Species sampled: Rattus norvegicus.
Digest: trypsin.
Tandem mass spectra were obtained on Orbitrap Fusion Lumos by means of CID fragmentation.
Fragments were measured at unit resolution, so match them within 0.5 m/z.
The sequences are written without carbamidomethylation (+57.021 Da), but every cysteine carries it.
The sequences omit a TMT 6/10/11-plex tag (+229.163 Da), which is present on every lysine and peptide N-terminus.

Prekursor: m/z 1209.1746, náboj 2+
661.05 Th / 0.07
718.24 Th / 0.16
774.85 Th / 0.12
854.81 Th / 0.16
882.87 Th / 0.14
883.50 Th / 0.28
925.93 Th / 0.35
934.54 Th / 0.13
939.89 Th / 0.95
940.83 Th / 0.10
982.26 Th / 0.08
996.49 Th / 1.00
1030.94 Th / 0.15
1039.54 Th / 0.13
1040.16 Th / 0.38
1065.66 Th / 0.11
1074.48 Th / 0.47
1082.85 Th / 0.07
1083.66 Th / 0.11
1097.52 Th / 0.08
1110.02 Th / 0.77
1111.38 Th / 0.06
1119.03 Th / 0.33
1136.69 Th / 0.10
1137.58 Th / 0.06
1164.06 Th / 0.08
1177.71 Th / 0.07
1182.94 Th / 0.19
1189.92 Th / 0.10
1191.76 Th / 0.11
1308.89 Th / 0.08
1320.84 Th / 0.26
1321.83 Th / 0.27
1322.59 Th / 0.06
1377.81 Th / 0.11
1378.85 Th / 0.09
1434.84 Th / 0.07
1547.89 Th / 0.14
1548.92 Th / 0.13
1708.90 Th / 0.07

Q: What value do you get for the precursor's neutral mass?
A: 2416.335 Da, found by subtracting 1.00728 from the m/z and multiplying the difference by 2.

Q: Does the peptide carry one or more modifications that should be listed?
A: The answer is no.

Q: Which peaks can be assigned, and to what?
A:
mz,ion
1097.52,y(11)
934.54,b(4)
1136.69,b(6)
1320.84,b(8)
1377.81,b(9)
1434.84,b(10)
1547.89,b(11)
882.87,b(13) 2+
939.89,b(14) 2+
996.49,b(15) 2+
1039.54,b(16) 2+
1119.03,b(18) 2+
1137.58,b(6) isotope
1378.85,b(9) isotope
1548.92,b(11) isotope

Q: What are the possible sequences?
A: KAYITTALGGLCGLISSAY, probability 0.99

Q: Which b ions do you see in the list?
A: b4, b6, b8, b9, b10, b11, b13, b14, b15, b16 and b18.

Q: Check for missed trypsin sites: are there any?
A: missed=1; after K1.

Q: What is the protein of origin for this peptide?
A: NADH dehydrogenase [ubiquinone] 1 alpha subcomplex subunit 11 (Ndufa11, Q80W89), residues 21 to 39.

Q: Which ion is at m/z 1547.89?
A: The annotation at m/z 1547.89 is b(11), which stands for the first 11 residues (KAYITTALGGL), charge 1+.